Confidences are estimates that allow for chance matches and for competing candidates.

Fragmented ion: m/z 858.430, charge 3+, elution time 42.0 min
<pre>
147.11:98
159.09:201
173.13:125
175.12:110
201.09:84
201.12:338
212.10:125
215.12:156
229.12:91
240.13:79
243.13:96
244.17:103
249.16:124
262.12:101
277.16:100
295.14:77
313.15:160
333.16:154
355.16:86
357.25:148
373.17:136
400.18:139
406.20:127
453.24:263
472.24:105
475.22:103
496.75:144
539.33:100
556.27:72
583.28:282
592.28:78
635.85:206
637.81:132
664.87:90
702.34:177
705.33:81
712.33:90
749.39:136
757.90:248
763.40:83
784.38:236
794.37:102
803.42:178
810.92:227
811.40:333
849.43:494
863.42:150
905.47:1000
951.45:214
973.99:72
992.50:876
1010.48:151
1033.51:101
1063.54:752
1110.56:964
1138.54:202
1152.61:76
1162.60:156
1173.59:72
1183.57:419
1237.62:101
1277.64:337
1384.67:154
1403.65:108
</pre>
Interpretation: DIPNTSPTNVGTVDVASPFNDSVVK (90%)
Calculated mass: 2572.2657 Da | Matched intensity: 35% | Bond coverage: 7 of 24 | Neutral mass: 2572.268 Da
Peaks accounted for:
- y8, 905.47
- y9, 992.50
- y10, 1063.54
- a2, 201.12
- y12, 1277.64
- y8^2+, 453.24
- int PNT, 313.15
- y9^2+, 496.75
- int PNTS, 400.18
- int GTVD, 373.17
- y3^2+, 173.13
- y1, 147.11
- b2, 229.12
- int PNT-H2O, 295.14

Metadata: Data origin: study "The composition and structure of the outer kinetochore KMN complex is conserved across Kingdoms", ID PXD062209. Taxonomy: Arabidopsis thaliana. Sample conditions: material: cell suspension culture; extract: GSrhino affinity purification, on-bead digest. enzyme=trypsin. Instrument | Q Exactive.